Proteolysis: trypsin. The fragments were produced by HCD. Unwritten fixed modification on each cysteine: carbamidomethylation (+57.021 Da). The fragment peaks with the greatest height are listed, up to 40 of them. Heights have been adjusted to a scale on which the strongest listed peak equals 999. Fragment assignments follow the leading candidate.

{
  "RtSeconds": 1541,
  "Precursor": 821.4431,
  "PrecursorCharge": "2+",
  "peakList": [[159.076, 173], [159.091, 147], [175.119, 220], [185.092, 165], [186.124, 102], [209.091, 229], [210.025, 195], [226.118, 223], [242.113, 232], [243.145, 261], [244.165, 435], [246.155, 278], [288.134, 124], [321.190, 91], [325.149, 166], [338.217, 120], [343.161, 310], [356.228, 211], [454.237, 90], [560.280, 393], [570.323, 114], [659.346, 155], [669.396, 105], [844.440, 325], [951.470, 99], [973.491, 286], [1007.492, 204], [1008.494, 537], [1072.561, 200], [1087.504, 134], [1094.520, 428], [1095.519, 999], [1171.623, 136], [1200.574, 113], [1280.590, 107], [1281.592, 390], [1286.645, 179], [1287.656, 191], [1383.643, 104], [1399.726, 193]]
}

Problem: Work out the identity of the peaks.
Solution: 244.165 = y2, 844.440 = y8, 973.491 = y9, 1072.561 = y10, 1171.623 = y11, 1286.645 = y12, 1399.726 = y13, 243.145 = b2, 356.228 = b3, 570.323 = b5, 669.396 = b6, 226.118 = b2-NH3, 338.217 = b3-H2O, 454.237 = b4-NH3, 1287.656 = y12 13C

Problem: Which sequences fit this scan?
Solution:
* NKLDVVEGTTNNLPK, confident

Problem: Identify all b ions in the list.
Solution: b2, b3, b5 and b6.